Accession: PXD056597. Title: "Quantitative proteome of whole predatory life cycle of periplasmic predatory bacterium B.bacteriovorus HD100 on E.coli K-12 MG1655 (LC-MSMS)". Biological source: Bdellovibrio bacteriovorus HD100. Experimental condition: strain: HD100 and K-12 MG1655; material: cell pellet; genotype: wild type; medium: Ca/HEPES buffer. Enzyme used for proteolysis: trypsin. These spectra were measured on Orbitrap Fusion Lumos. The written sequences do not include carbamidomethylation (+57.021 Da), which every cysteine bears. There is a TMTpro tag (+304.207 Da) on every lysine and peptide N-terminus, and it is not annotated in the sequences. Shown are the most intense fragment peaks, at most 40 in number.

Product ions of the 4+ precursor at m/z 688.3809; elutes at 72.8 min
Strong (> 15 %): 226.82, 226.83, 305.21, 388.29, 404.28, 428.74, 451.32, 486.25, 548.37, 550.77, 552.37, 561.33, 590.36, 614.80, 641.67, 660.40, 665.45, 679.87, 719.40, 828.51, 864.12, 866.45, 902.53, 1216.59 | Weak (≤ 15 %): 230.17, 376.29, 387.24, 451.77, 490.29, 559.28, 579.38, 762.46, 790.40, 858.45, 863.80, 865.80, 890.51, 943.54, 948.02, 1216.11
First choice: VWEHDEQFKDYLTK
Confidence in the match: confident
Molecular formula: C109[13C]21H195N23[15N]6O35
Monoisotopic mass: 2749.4897 Da
Precursor error: +1.7 ppm
Matched intensity: 56%
Backbone bonds with an ion: 12 of 13
Taxon: Bdellovibrio bacteriovorus
Order not shown by the fragments: F8-K9
Ions assigned:
719.40: b3
486.25: b5^2
552.37: y2
451.32: y1
404.28: b1
641.67: b10^3
550.77: b6^2
614.80: b7^2
428.74: b4^2
665.45: y3
590.36: b2
305.21: cleaved tag
828.51: y4
943.54: y5
948.02: y10^2
890.51: y9^2
376.29: a1